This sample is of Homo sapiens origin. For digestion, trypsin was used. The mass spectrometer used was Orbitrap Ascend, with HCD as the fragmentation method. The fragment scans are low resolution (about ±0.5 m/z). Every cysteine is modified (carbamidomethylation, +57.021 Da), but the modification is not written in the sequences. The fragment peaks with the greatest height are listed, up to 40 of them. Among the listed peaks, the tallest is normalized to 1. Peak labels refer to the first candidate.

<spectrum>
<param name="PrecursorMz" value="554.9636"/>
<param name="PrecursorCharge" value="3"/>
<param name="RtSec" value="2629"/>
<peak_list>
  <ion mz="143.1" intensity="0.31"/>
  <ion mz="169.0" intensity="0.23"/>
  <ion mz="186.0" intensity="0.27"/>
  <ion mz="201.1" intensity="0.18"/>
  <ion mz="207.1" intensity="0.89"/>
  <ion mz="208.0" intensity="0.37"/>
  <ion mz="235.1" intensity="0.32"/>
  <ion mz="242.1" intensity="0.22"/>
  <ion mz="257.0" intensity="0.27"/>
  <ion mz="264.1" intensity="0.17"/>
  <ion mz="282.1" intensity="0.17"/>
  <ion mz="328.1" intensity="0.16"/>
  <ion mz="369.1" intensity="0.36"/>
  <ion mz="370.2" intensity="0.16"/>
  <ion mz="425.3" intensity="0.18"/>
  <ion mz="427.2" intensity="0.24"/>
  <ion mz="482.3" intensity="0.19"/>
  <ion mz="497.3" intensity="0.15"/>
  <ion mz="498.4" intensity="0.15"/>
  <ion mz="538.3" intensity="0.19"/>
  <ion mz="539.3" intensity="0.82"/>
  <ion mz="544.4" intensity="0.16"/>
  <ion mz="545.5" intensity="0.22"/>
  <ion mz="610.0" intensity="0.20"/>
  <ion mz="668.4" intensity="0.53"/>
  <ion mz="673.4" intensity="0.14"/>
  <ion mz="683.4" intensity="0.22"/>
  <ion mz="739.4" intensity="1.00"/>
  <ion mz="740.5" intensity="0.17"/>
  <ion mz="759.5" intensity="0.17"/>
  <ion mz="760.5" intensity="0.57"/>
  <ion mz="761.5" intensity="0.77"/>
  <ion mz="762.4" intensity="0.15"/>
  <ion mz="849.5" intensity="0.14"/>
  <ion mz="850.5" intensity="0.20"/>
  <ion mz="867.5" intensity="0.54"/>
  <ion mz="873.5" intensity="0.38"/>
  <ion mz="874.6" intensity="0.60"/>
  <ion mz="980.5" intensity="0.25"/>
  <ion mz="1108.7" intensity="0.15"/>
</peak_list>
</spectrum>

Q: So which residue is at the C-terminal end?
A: The residue is arginine (R).

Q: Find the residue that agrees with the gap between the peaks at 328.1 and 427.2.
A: Gap of 99.1 observed, consistent with residue mass 99.1 for valine (V).

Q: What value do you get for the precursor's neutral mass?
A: Applying (m/z − 1.00728) × 3 yields 1661.869 Da.

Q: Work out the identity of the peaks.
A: y2 +PR[Label:13C(6)15N(4)] = 282.1, y3 +S = 369.1, y4 +L = 482.3, y5 +G = 539.3, y6 +E = 668.4, y7 +A = 739.4, y8 +Q = 867.5, y9 +L = 980.5, y10 +Q = 1108.7, b2 +GQ = 186.0, b3 +A = 257.0, b4 +A = 328.1, b5 +V = 427.2, b7 +QQ = 683.4, y2-H2O = 264.1, y8-H2O = 849.5, y8-NH3 = 850.5, y8-H2O^2+ = 425.3, y11-H2O^2+ = 610.0, b2-NH3 = 169.0, b6-NH3 = 538.3, y7 13C = 740.5

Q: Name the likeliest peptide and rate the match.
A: GQAAVQQLQAEGLSPR[Label:13C(6)15N(4)]
Estimated confidence: 0.99
Not ruled out: none close

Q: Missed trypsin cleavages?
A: None were missed.

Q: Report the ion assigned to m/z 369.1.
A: The peak at m/z 369.1 belongs to y3, i.e. the last 3 residues (SPR), charge 1+.